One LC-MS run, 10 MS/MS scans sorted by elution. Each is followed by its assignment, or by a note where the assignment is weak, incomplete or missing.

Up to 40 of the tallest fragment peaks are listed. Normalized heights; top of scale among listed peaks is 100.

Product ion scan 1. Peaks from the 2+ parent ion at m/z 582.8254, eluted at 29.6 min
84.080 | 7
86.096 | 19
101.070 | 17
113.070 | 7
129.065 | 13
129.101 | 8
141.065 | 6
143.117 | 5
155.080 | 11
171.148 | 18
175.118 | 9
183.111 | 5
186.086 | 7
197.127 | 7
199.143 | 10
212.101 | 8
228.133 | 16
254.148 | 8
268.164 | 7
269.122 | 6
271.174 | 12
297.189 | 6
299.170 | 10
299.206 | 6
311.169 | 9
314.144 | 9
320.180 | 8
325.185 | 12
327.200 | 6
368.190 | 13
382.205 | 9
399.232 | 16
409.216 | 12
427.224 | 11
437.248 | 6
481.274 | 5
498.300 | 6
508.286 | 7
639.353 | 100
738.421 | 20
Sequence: GAAGGLVPGGPGVR
P(correct): 0.80
Fragment ions: 175.118 -> y1, 639.353 -> y7, 320.180 -> y7++, 738.421 -> y8, 129.065 -> b2, 314.144 -> b5, 427.224 -> b6, 409.216 -> b6-H2O, 508.286 -> b7-H2O, 101.070 -> a2, 399.232 -> a6, 155.080 -> internal PG, 186.086 -> internal AGG, 197.127 -> internal VP, 212.101 -> internal PGG, 228.133 -> internal GGL, 254.148 -> internal VPG, 269.122 -> internal GGPG, 299.170 -> internal AGGL, 311.169 -> internal VPGG, 327.200 -> internal GGLV, 86.096 -> imm. L/I

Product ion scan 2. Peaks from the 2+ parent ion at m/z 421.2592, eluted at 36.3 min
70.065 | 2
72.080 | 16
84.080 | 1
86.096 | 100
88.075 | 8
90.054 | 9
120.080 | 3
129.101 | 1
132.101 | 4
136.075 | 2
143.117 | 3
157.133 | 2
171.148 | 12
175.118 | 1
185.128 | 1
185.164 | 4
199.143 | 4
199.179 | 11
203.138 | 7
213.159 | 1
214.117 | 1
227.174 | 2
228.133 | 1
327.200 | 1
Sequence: VVAGVAAALA
P(correct): 0.45
Fragment ions: 90.054 -> y1, 203.138 -> y2, 199.143 -> b2, 327.200 -> b4, 185.128 -> y2-H2O, 171.148 -> a2, 214.117 -> internal AAA, 228.133 -> internal VAG, 72.080 -> imm. V, 86.096 -> imm. L/I

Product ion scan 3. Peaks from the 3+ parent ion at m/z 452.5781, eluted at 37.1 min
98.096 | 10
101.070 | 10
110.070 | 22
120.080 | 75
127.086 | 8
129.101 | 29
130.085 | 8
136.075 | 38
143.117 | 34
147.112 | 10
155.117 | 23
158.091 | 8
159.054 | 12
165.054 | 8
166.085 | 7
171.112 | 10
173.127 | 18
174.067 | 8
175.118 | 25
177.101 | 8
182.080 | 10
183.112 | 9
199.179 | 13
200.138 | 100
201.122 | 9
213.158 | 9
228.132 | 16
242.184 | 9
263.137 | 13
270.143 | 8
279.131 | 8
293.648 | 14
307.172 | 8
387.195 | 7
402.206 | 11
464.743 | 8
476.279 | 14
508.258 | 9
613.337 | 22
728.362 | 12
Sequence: [+57.0215]-GLLSSLDHTSIR
P(correct): 0.70
Fragment ions: 175.118 -> y1, 476.279 -> y4, 613.337 -> y5, 307.172 -> y5++, 728.362 -> y6, 464.743 -> y8++, 508.258 -> y9++, 228.132 -> b2, 158.091 -> y1-NH3, 200.138 -> a2, 110.070 -> imm. H

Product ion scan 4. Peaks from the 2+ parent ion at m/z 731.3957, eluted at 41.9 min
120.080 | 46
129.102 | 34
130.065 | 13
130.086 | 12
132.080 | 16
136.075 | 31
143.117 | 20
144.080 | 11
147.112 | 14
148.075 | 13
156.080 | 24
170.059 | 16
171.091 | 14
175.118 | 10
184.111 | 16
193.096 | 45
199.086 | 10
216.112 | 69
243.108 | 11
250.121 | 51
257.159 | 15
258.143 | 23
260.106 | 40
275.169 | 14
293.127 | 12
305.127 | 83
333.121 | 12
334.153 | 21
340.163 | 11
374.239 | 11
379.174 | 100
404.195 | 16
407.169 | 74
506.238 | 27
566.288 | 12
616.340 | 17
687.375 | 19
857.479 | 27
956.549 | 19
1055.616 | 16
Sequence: [+57.0215]-WYVVGLAGNAVQK
P(correct): 0.70
Fragment ions: 147.112 -> y1, 275.169 -> y2, 374.239 -> y3, 616.340 -> y6, 687.375 -> y7, 857.479 -> y9, 956.549 -> y10, 1055.616 -> y11, 407.169 -> b2, 506.238 -> b3, 129.102 -> y1-H2O, 130.086 -> y1-NH3, 257.159 -> y2-H2O, 258.143 -> y2-NH3, 216.112 -> a1, 379.174 -> a2, 243.108 -> internal AGN, 136.075 -> imm. Y

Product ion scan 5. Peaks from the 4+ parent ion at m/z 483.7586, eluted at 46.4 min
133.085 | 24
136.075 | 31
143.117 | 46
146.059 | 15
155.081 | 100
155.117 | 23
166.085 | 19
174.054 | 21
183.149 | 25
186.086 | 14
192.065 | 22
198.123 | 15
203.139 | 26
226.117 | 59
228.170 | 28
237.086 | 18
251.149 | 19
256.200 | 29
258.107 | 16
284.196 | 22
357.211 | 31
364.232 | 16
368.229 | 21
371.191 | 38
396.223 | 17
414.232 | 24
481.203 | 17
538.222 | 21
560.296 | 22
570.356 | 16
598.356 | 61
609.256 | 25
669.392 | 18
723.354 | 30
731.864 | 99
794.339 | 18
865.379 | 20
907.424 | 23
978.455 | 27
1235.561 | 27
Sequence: KVADALANAAGHLDDLPGAL
P(correct): 0.90
Modified residues: none
Bonds covered: 8 of 19
Peptide ends: one end was not made by the enzyme
Fragment ions: 203.139 -> y2, 357.211 -> y4, 228.170 -> b2, 414.232 -> b4, 598.356 -> b6, 669.392 -> b7, 560.296 -> b12++, 731.864 -> b15++, 396.223 -> b4-H2O, 723.354 -> b15-NH3++, 570.356 -> a6, 226.117 -> internal PGA, 258.107 -> internal ADA, 371.191 -> internal ADAL, 481.203 -> internal HLDD

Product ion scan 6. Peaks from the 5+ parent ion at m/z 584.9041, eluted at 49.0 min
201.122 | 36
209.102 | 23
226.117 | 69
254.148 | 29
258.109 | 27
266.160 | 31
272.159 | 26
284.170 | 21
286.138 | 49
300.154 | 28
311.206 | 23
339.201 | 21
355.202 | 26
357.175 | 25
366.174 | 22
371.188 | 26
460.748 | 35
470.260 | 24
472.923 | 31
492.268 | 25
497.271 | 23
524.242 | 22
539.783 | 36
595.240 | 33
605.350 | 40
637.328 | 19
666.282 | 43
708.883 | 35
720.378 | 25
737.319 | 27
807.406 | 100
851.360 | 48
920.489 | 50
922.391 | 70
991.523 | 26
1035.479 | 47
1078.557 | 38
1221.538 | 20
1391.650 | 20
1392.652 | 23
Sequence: VADALANAAGH[+57.0215]LDDLPGALSALSDLHAHK
P(correct): 0.55
Other contenders: VADALANAAGHLD[+57.0215]DLPGALSALSDLHAHK - 0.05; VADALANAAGHLDD[+57.0215]LPGALSALSDLHAHK - 0.05
Fragment ions under the best match: 284.170 -> y2, 355.202 -> y3, 492.268 -> y4, 605.350 -> y5, 720.378 -> y6, 807.406 -> y7, 920.489 -> y8, 460.748 -> y8++, 991.523 -> y9, 1078.557 -> y10, 539.783 -> y10++, 708.883 -> y14++, 472.923 -> y14+++, 286.138 -> b3, 357.175 -> b4, 470.260 -> b5, 1391.650 -> b14, 266.160 -> y2-H2O, 637.328 -> b7-H2O, 201.122 -> internal LS, 209.102 -> internal HA, 226.117 -> internal PGA, 254.148 -> internal ALS-H2O, 258.109 -> internal ADA, 272.159 -> internal ALS, 300.154 -> internal DAL, 339.201 -> internal LPGA, 366.174 -> internal DLH, 371.188 -> internal ADAL, 497.271 -> internal PGALSA, 1392.652 -> b14 M+1

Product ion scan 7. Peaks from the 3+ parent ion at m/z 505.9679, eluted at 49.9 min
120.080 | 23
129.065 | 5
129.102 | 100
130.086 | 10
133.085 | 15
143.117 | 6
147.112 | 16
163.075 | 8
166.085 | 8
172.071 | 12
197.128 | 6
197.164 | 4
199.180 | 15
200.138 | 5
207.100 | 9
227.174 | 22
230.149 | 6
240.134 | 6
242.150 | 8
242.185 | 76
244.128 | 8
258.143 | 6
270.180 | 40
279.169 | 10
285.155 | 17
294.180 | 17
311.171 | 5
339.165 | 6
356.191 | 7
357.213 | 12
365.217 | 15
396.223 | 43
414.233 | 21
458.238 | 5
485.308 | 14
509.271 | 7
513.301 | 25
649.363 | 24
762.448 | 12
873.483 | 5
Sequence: [+57.0215]-VISGVLQLGNIAFK
P(correct): 0.75
Fragment ions: 147.112 -> y1, 294.180 -> y2, 365.217 -> y3, 649.363 -> y6, 762.448 -> y7, 270.180 -> b2, 357.213 -> b3, 414.233 -> b4, 513.301 -> b5, 130.086 -> y1-NH3, 873.483 -> y8-NH3, 396.223 -> b4-H2O, 129.102 -> a1, 242.185 -> a2, 485.308 -> a5, 172.071 -> internal GN, 240.134 -> internal ISG-H2O, 242.150 -> internal LQ, 244.128 -> internal SGV, 258.143 -> internal ISG, 285.155 -> internal LGN, 356.191 -> internal GNIA, 120.080 -> imm. F

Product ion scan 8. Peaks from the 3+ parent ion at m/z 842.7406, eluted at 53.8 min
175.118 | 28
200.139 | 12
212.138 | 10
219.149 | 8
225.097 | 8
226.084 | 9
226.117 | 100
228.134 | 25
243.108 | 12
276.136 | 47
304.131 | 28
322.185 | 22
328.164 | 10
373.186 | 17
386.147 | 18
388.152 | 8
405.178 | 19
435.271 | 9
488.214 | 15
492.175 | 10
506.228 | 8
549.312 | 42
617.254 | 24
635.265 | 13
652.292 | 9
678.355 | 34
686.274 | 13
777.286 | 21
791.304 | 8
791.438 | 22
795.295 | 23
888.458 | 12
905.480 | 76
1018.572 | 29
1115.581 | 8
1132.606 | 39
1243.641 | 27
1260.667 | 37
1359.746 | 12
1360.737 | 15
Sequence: [+57.0215]-M[+15.9949]VTTEC[+57.0215]PQFVQNINIENLFR
P(correct): 0.75
Fragment ions: 175.118 -> y1, 322.185 -> y2, 435.271 -> y3, 549.312 -> y4, 678.355 -> y5, 791.438 -> y6, 905.480 -> y7, 1018.572 -> y8, 1132.606 -> y9, 1260.667 -> y10, 304.131 -> b2, 405.178 -> b3, 506.228 -> b4, 635.265 -> b5, 795.295 -> b6, 888.458 -> y7-NH3, 1115.581 -> y9-NH3, 1243.641 -> y10-NH3, 488.214 -> b4-H2O, 617.254 -> b5-H2O, 777.286 -> b6-H2O, 276.136 -> a2, 200.139 -> internal VQ-CO, 226.117 -> internal PQ, 228.134 -> internal VQ, 243.108 -> internal QN, 373.186 -> internal PQF, 386.147 -> internal C[+57.0215]PQ, 492.175 -> internal TTEC[+57.0215]

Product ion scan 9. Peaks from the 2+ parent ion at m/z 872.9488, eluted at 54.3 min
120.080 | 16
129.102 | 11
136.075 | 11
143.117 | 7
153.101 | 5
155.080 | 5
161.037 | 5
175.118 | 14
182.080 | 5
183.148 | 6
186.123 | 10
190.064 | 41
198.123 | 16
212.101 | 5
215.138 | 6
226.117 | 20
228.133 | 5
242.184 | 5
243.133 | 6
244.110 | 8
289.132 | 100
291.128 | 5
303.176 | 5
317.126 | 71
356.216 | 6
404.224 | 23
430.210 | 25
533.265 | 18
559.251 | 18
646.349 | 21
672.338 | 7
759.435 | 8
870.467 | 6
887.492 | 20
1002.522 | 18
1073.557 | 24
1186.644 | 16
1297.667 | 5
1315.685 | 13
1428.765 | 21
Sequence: [+57.0215]-C[+57.0215]VLELADQILETQR
P(correct): 0.65
Fragment ions: 175.118 -> y1, 303.176 -> y2, 404.224 -> y3, 533.265 -> y4, 646.349 -> y5, 759.435 -> y6, 887.492 -> y7, 1002.522 -> y8, 1073.557 -> y9, 1186.644 -> y10, 1315.685 -> y11, 1428.765 -> y12, 317.126 -> b2, 430.210 -> b3, 559.251 -> b4, 672.338 -> b5, 870.467 -> y7-NH3, 1297.667 -> y11-H2O, 190.064 -> a1, 289.132 -> a2, 215.138 -> internal LE-CO, 243.133 -> internal LE, 356.216 -> internal LEL

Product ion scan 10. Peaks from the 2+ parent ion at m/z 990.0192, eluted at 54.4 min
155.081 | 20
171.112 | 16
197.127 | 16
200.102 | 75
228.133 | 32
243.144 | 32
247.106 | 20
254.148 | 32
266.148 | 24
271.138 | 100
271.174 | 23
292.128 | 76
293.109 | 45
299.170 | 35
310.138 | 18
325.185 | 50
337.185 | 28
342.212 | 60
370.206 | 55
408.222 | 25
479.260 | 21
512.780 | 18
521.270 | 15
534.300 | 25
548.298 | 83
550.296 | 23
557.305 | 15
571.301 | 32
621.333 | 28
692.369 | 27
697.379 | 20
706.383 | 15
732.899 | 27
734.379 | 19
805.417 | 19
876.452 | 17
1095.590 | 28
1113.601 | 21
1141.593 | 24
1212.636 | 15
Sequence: LGMVQAIMSARNASAASTAK selected as M+1
P(correct): 0.25
Other contenders: EIGYPVMIKASAGGGGKGMR - 0.10
Fragment ions under the best match: 548.298 -> y6, 706.383 -> y8, 171.112 -> b2, 1141.593 -> b11-NH3, 571.301 -> b11-NH3++

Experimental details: The digest was prepared with trypsin. Fragmentation was done with HCD.